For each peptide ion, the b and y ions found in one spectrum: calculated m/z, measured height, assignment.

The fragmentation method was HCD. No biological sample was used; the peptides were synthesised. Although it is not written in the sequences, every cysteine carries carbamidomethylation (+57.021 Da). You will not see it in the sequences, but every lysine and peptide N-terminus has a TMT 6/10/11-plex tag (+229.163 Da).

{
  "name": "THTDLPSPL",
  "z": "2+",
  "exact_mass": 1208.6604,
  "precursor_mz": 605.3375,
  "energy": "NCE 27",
  "peaks": [[229.1547,100,"y2"],[316.1867,4,"y3"],[342.6794,6,"b4++"],[399.2214,21,"b5++"],[413.2395,24,"y4"],[447.7478,16,"b6++"],[468.2768,2,"b2"],[491.2638,22,"b7++"],[526.3235,3,"y5"],[539.7902,4,"b8++"],[569.3245,2,"b3"],[684.3514,17,"b4"],[797.4355,48,"b5"],[894.4882,2,"b6"],[981.5203,37,"b7"]]
}

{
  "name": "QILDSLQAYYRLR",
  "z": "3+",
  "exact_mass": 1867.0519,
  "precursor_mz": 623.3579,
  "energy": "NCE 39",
  "peaks": [[175.1190,48,"y1"],[222.6557,2,"y3++"],[288.2030,11,"y2"],[304.1874,3,"y4++"],[358.2288,40,"b1"],[385.7190,7,"y5++"],[421.2376,7,"y6++"],[444.3041,3,"y3"],[471.3128,46,"b2"],[485.2669,12,"y7++"],[541.8089,6,"y8++"],[584.3969,19,"b3"],[585.3250,100,"y9++"],[607.3674,7,"y4"],[642.8384,7,"y10++"],[699.4238,71,"b4"],[755.9225,15,"y12++"],[786.4559,50,"b5"],[790.9354,15,"b11++"],[841.4679,11,"y6"],[847.4774,10,"b12++"],[899.5400,14,"b6"],[969.5265,6,"y7"],[1027.5985,3,"b7"],[1082.6106,2,"y8"],[1098.6356,3,"b8"],[1169.6426,1,"y9"]]
}

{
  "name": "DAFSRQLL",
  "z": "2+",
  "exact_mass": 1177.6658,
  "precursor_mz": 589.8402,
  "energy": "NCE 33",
  "peaks": [[132.1019,14,"y1"],[245.1860,18,"y2"],[345.1971,68,"b1"],[373.2445,5,"y3"],[403.7216,100,"b5++"],[416.2343,24,"b2"],[467.7508,43,"b6++"],[524.2928,59,"b7++"],[529.3456,5,"y4"],[563.3027,53,"b3"],[616.3777,9,"y5"],[650.3347,30,"b4"],[763.4461,12,"y6"],[834.4832,61,"y7"]]
}

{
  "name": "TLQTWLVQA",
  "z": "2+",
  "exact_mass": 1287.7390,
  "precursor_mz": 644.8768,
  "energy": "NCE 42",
  "peaks": [[159.0946,69,"immonium W"],[218.1135,14,"y2"],[317.1819,2,"y3"],[331.2179,17,"b1"],[444.3019,31,"b2"],[572.3605,60,"b3"],[673.4082,100,"b4"],[859.4875,42,"b5"],[972.5716,14,"b6"]]
}

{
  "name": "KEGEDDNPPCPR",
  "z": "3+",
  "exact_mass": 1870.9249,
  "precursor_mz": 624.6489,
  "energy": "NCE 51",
  "peaks": [[175.1190,22,"y1"],[265.1312,2,"y4++"],[272.1717,33,"y2"],[294.2177,5,"b1++"],[358.7390,10,"b2++"],[387.2497,4,"b3++"],[432.2024,9,"y3"],[451.7710,13,"b4++"],[509.2845,36,"b5++"],[529.2551,38,"y4"],[566.7980,100,"b6++"],[587.4281,5,"b1"],[623.8194,28,"b7++"],[626.3079,64,"y5"],[740.3508,58,"y6"],[855.3777,9,"y7"],[970.4047,3,"y8"],[1017.5617,4,"b5"],[1132.5886,5,"b6"],[1156.4688,2,"y10"],[1246.6316,2,"b7"]]
}

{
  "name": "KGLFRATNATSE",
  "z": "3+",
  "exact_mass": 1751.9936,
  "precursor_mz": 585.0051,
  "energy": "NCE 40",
  "peaks": [[148.0604,85,"y1"],[235.0925,94,"y2"],[294.2177,15,"b1++"],[322.7284,7,"b2++"],[336.1401,5,"y3"],[379.2704,22,"b3++"],[452.8047,16,"b4++"],[530.8552,13,"b5++"],[587.4281,16,"b1"],[673.9191,100,"b8++"],[709.4376,51,"b9++"],[759.9615,21,"b10++"],[803.4775,9,"b11++"],[1166.5801,5,"y11"]]
}

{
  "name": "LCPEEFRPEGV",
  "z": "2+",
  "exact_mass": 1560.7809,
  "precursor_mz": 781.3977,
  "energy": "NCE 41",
  "peaks": [[118.0863,5,"y1"],[175.1077,5,"y2"],[343.2543,92,"b1"],[401.2031,52,"y4"],[503.2849,100,"b2"],[557.3042,13,"y5"],[581.2999,19,"b7++"],[600.3377,3,"b3"],[694.3475,8,"b9++"],[704.3726,56,"y6"],[722.8583,3,"b10++"],[729.3802,41,"b4"],[833.4152,20,"y7"],[858.4229,49,"b5"],[962.4578,7,"y8"],[1005.4913,15,"b6"],[1059.5105,33,"y9"],[1219.5413,22,"y10"]]
}